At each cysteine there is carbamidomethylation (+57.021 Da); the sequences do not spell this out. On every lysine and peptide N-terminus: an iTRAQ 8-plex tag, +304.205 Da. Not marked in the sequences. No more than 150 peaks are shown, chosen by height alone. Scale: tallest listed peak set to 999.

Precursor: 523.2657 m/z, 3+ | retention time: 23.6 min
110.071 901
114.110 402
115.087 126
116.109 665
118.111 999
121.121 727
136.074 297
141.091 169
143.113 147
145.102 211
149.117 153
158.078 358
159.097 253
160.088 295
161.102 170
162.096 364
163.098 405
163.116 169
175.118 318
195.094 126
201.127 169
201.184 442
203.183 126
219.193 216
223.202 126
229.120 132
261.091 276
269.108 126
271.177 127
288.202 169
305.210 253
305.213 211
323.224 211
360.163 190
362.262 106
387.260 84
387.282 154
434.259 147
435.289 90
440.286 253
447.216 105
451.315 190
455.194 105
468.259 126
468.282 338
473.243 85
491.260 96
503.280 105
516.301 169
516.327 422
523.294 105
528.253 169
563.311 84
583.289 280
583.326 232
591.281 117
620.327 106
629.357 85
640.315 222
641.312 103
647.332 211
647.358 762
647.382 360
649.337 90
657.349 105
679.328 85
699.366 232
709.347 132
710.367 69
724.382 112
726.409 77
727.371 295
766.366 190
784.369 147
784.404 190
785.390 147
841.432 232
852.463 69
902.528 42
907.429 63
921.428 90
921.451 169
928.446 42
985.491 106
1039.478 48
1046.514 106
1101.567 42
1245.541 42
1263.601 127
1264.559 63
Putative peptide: YDGSGHMEVLR
Estimated probability: 99%
Other possibilities: n/a
PTMs: only the fixed ones; Calculated mass: 1566.7767 Da; Precursor mass error: -0.9 ppm; Intensity explained: 43%; Taxon: Felis catus; Measured neutral mass: 1566.775 Da; Residues whose order the peaks leave open: M7-V9
Identified fragments:
110.07: imm H
114.11: reporter ion
116.11: reporter ion
118.11: reporter ion
121.12: reporter ion
136.07: imm Y
175.12: y1
271.18: y2-NH3
288.20: y2
305.21: tag ion
440.29: a1
468.28: b1
473.24: internal MEVL
583.29: b2
640.32: b3
647.36: y5
709.35: b4-H2O
766.37: b5-H2O
784.37: b5
784.40: y6
841.43: y7
921.43: b6
928.45: y8
985.49: y9

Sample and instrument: Sample from Felis catus. Sample conditions: time: 7 days post-infection. Proteins were subjected to digestion with trypsin. Instrument | TripleTOF 5600.